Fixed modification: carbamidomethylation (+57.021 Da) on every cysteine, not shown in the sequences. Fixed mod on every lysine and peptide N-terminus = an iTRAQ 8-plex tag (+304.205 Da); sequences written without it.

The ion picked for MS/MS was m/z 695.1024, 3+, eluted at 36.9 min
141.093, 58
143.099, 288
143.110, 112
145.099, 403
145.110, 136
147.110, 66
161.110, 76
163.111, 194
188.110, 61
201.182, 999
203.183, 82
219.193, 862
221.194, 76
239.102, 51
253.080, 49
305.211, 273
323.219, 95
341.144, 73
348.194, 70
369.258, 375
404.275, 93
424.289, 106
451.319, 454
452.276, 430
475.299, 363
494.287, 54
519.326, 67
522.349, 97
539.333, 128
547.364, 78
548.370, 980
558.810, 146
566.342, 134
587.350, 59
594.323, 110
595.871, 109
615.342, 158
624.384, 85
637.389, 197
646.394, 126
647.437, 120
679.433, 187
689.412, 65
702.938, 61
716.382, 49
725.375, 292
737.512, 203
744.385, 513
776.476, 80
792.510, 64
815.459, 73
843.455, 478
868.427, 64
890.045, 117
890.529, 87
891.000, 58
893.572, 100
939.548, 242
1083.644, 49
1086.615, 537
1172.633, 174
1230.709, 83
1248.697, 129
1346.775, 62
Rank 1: KPDQLTILDK
Certainty: high, 99%
Molecular formula: C73[13C]21H163N22[15N]3O26
Theoretical neutral mass: 2082.2817 Da
Precursor error: +1.8 ppm
Matched intensity: 25%
Backbone bonds with an ion: 8 of 9
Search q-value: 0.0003
Observed mass: 2082.285 Da
Peak labels:
451.319,y1
566.342,y2
679.433,y3
792.510,y4
893.572,y5
1346.775,y9
737.512,b1
369.258,b1²⁺
475.299,b3²⁺
539.333,b4²⁺
595.871,b5²⁺
646.394,b6²⁺
702.938,b7²⁺
587.350,b5-NH3²⁺
637.389,b6-H2O²⁺
689.412,parent-NH3³⁺
341.144,internal PDQ
305.211,intact tag

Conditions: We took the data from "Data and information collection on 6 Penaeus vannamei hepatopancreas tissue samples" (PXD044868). Sample: Penaeus vannamei. Recorded for this sample: material: hepatopancreas; treatment: white spot syndrome virus infection; time: 12 h post infection. Digestion enzyme: trypsin. Recorded on Q Exactive HF.